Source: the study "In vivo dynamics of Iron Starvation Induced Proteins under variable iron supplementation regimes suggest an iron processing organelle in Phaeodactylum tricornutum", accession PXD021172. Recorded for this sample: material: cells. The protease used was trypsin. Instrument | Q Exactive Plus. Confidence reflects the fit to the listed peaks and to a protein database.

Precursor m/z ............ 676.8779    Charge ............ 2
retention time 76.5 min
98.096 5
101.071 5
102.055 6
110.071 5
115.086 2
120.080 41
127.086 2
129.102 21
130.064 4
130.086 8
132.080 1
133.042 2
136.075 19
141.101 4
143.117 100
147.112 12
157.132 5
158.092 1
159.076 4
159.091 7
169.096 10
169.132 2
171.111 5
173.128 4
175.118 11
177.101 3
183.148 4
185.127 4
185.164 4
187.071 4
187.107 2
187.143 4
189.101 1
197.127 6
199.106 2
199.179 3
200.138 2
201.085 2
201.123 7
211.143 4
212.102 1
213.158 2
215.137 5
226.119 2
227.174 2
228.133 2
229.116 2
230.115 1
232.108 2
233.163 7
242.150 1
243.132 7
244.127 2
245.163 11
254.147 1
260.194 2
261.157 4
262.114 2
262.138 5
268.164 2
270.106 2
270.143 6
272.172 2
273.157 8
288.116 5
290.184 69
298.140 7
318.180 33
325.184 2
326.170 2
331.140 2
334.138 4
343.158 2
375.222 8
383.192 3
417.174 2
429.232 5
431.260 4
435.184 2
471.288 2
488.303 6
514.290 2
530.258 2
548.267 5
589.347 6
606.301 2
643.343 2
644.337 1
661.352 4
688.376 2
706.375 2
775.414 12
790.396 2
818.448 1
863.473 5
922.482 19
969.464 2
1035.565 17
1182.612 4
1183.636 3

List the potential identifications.
(cam)-LFIFGETLLDK, 85%

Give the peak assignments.
147.112 y1 +K | 262.138 y2 +D | 375.222 y3 +L | 488.303 y4 +L | 589.347 y5 +T | 775.414 y7 +GE | 922.482 y8 +F | 1035.565 y9 +I | 171.111 b1 +(cam)-L | 318.180 b2 +F | 431.260 b3 +I | 129.102 y1-H2O | 130.086 y1-NH3 | 244.127 y2-H2O | 143.117 a1 | 290.184 a2 | 159.076 int(GE-CO) | 187.071 int(GE) | 187.143 int(TL-CO) | 197.127 int(TL-H2O) | 199.179 int(LL-CO) | 201.123 int(LD-CO) | 215.137 int(TL) | 227.174 int(LL) | 229.116 int(LD) | 233.163 int(FI-CO) | 261.157 int(FI) | 270.106 int(GET-H2O) | 288.116 int(GET) | 334.138 int(FGE) | 435.184 int(FGET) | 102.055 imm E | 120.080 imm F

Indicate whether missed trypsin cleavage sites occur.
Missed cleavages: none.